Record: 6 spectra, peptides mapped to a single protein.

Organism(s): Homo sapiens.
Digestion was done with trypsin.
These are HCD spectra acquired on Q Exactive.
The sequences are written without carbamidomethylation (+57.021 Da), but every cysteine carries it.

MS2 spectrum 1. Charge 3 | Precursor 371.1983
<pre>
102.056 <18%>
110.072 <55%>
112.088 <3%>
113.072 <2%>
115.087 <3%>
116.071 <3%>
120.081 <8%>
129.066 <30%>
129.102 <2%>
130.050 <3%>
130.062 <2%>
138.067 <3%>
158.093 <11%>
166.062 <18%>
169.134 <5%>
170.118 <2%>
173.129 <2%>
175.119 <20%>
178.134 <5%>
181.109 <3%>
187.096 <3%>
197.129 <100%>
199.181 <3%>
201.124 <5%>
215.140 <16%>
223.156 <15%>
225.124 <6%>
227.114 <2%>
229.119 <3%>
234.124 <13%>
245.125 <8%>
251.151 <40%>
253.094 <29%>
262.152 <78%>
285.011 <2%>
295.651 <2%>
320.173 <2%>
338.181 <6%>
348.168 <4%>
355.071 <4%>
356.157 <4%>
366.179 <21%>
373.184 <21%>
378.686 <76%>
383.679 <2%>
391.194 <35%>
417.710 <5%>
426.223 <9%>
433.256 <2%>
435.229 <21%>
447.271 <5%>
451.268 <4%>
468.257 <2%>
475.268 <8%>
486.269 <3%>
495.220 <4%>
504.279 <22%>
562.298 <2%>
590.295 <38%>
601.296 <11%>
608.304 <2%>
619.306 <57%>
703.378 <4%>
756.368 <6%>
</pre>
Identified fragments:
262.152: y2
378.686: y6++
619.306: y5
110.072: imm. H
251.151: internal LH
590.295: b5-H2O
391.194: y3
253.094: internal HD
504.279: y4
435.229: y7++
373.184: y3-H2O
366.179: internal LHD
175.119: y1
102.056: a1
215.140: a2
223.156: internal LH-CO
601.296: y5-H2O
158.093: y1-NH3
426.223: y7-H2O++
475.268: b4-H2O
245.125: y2-NH3
225.124: b2-H2O
756.368: y6
201.124: internal DL-CO
703.378: b6-H2O
495.220: internal HDLE
486.269: y4-H2O
187.096: y3-H2O++
112.088: imm. R-NH3
229.119: internal DL
295.651: b5-H2O++
608.304: b5
Peptide matches:
1. EILHDLESR: 99%

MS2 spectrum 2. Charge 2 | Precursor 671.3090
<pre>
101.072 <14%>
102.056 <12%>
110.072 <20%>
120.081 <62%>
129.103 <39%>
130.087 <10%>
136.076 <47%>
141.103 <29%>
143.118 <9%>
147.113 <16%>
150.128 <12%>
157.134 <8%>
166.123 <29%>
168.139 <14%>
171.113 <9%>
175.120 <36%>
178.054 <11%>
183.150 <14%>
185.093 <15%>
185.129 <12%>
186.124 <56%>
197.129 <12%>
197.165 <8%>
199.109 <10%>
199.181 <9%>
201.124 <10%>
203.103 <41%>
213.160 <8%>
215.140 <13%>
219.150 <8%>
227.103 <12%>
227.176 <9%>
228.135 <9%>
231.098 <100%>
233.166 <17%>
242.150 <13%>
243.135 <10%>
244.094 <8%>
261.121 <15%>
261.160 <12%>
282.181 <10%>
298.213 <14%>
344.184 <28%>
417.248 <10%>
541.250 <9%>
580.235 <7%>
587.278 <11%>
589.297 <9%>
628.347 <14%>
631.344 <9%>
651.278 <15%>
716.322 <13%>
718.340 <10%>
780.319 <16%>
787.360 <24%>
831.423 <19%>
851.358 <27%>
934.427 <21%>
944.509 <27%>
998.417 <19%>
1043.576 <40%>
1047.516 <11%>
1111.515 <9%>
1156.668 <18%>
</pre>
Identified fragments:
231.098: b2
120.081: imm. F
203.103: a2
175.120: y1
344.184: b3
851.358: y7
787.360: y7-CH4SO
934.427: y8-CH4SO
998.417: y8
780.319: y6
651.278: y5
716.322: y6-CH4SO
102.056: imm. E
1047.516: y9-CH4SO
587.278: y5-CH4SO
1111.515: y9
580.235: y4
Peptide matches:
1. TELFAEAEEM(ox)R: 99%

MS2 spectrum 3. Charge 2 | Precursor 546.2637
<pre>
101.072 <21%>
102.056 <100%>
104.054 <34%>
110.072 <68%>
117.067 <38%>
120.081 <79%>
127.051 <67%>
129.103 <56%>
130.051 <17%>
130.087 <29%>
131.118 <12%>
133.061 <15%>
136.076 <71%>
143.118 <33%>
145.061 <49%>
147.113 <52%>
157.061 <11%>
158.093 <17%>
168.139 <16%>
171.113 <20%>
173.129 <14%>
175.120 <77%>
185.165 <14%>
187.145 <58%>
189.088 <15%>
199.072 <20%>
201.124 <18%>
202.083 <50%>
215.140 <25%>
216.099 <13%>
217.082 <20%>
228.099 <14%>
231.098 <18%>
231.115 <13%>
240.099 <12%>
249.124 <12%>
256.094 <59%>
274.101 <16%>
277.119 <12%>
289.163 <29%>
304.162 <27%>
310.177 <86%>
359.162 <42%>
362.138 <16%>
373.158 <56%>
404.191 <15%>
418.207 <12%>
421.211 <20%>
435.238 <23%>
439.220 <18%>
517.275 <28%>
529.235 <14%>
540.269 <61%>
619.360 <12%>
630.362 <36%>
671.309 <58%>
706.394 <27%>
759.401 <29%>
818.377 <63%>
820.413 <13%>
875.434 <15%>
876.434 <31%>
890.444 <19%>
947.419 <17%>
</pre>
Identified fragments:
102.056: imm. E
175.120: y1
671.309: b6-NH3
202.083: b2
630.362: y5
104.054: imm. M
759.401: y6
517.275: y4
890.444: y7
158.093: y1-NH3
404.191: y3
Peptide matches:
1. SNMELLNDR: 99%

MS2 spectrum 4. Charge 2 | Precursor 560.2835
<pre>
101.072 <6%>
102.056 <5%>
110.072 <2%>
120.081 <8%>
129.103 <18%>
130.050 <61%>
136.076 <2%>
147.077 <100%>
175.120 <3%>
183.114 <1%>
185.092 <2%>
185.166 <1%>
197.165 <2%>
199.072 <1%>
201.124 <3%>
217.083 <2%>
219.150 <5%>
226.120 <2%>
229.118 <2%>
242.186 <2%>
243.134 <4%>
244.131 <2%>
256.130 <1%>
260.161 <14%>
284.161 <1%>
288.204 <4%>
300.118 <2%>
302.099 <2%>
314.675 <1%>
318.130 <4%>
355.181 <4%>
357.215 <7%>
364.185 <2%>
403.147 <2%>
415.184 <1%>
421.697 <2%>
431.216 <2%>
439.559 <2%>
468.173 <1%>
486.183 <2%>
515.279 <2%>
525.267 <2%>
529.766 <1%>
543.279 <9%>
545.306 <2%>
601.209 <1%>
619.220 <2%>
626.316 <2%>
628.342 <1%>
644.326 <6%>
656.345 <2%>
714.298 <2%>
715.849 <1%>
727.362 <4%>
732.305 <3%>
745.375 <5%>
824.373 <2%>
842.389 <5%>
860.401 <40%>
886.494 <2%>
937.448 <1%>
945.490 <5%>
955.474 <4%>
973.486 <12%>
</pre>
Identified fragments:
147.077: y1
130.050: y1-NH3
860.401: b8
260.161: y2
973.486: b9
543.279: b5
357.215: b3
101.072: imm. Q
644.326: b6
102.056: imm. E
842.389: b8-H2O
745.375: b7
945.490: a9
727.362: b7-H2O
955.474: b9-H2O
243.134: y2-NH3
318.130: internal TTD
201.124: internal LD-CO
229.118: internal LD
364.185: b7-H2O++
626.316: b6-H2O
242.186: b2
403.147: internal DGET
431.216: internal TTDL
525.267: b5-H2O
300.118: internal TTD-H2O
302.099: internal DGE
217.083: internal TD
421.697: b8-H2O++
415.184: internal LDGE
199.072: internal TD-H2O
Peptide matches:
1. KLDGETTDLQ: 99%

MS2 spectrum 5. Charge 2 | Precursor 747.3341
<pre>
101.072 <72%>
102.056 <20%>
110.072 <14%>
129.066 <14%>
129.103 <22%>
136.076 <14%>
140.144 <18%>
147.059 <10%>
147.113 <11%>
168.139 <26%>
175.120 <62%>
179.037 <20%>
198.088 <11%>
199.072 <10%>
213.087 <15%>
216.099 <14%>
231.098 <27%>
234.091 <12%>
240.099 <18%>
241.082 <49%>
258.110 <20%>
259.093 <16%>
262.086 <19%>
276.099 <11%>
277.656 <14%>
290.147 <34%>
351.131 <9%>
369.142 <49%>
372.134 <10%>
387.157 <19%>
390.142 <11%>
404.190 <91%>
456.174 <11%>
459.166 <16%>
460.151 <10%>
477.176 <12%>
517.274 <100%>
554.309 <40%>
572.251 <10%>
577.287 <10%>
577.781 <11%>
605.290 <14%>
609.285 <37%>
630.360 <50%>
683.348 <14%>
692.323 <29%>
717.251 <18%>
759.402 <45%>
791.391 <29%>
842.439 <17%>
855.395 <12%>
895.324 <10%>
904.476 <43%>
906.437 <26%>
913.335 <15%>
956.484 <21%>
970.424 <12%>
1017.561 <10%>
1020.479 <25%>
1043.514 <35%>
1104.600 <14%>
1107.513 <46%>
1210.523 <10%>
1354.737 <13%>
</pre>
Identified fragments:
517.274: y4
404.190: y3
101.072: imm. Q
175.120: y1
630.360: y5
369.142: b3-H2O
241.082: b2-H2O
1107.513: y9
759.402: y6
609.285: y10-H2O++
1043.514: y9-CH4SO
290.147: y2
231.098: a2
906.437: y7
1020.479: y8
956.484: y8-CH4SO
102.056: a1
258.110: internal EQ
262.086: internal NM(ox)
387.157: b3
717.251: b6-H2O
240.099: internal EQ-H2O
842.439: y7-CH4SO
259.093: b2
216.099: internal QS
234.091: internal NM(ox)-CO
477.176: internal QSNM(ox)
198.088: internal QS-H2O
456.174: b4-H2O
Peptide matches:
1. EEQSNM(ox)ELLNDR: 99%

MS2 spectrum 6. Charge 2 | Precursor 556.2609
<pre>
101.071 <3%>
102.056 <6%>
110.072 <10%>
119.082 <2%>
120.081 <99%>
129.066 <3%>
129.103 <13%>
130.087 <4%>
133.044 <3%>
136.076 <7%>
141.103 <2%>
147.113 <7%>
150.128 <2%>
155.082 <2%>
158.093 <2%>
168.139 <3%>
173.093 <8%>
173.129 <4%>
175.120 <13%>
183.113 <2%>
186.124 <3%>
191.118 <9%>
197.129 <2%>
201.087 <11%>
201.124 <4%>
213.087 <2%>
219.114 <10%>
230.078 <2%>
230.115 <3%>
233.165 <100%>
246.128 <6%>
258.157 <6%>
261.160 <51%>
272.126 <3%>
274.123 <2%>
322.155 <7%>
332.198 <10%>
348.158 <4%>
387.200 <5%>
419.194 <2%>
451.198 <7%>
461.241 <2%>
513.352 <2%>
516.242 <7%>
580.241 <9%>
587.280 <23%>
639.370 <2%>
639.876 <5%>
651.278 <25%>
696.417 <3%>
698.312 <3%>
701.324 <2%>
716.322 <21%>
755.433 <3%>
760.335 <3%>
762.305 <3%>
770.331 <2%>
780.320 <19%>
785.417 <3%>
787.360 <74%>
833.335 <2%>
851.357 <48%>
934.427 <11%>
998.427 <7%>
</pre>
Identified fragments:
233.165: a2
120.081: imm. F
787.360: y7-CH4SO
261.160: b2
851.357: y7
651.278: y5
587.280: y5-CH4SO
716.322: y6-CH4SO
780.320: y6
175.120: y1
934.427: y8-CH4SO
201.087: internal AE
219.114: internal FA
332.198: b3
191.118: internal FA-CO
580.241: y4
173.093: internal AE-CO
998.427: y8
322.155: y2
516.242: y4-CH4SO
451.198: y3
258.157: y2-CH4SO
102.056: imm. E
387.200: y3-CH4SO
348.158: internal FAE
272.126: internal AEA
762.305: y6-H2O
158.093: y1-NH3
419.194: internal FAEA
461.241: b4
Peptide matches:
1. LFAEAEEM(ox)R: 99%

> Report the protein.
Myosin-10 (MYH10, P35580).